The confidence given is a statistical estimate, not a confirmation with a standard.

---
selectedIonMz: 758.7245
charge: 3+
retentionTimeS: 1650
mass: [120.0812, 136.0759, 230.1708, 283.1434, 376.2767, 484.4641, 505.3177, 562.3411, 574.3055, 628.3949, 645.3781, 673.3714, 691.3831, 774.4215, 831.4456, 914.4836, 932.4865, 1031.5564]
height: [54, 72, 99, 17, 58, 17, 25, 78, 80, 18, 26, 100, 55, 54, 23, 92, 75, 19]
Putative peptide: [TMT6plex]-GTGEVTGTVYFNQEGEK[TMT6plex]
Posterior probability: 0.99
Calculated mass: 2273.1581 Da | Precursor error: -2.8 ppm | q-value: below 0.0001 | Protein: Superoxide dismutase [Cu-Zn] (sod1, O73872) | Protein positions: 11-27 | Observed mass: 2273.152 Da
Explained peaks:
* 673.3714 = b5
* 230.1708 = whole tag
* 914.4836 = b8-H2O
* 574.3055 = b4
* 562.3411 = y3
* 932.4865 = b8
* 136.0759 = Y immonium
* 376.2767 = y1
* 691.3831 = y4
* 120.0812 = F immonium
* 774.4215 = b6
* 645.3781 = a5
* 505.3177 = y2
* 831.4456 = b7
* 1031.5564 = b9

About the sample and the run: The origin of the sample is Danio rerio. Sample details: material: testis; time: 21 days exposure. Digestion protease: trypsin. Measured on Q Exactive.